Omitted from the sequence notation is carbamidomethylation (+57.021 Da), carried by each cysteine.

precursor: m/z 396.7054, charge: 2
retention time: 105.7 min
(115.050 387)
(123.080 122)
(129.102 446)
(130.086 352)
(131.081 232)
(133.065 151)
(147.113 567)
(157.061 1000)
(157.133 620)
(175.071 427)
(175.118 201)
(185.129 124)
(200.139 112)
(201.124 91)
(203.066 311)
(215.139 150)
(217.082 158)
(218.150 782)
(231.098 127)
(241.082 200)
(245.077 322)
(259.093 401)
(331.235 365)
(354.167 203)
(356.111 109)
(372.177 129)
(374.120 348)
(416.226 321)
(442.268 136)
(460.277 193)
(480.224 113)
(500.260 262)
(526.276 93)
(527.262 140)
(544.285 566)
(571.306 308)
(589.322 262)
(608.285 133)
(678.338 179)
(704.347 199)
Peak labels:
m/z 175.118: y1+
m/z 480.224: y4+
m/z 608.285: y5+
m/z 185.129: b2+
m/z 416.226: y4-CH4SO+
m/z 544.285: y5-CH4SO+
m/z 704.347: y6-NH3+
m/z 157.133: a2+
Best candidate: AIQSAM[Oxidation]R
Estimated confidence: 90%
Formula: C31H57N11O11S
Calculated monoisotopic mass: 791.3960 Da
Bond coverage: 3 of 6
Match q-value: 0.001
Neutral mass: 791.396 Da
Order not shown by the fragments: A1-I2, S4-M6

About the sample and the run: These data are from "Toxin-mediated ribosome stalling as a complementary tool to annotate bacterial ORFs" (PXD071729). Organism of origin: Mycobacterium tuberculosis H37Rv. Protease: trypsin. Instrument used: Orbitrap Eclipse.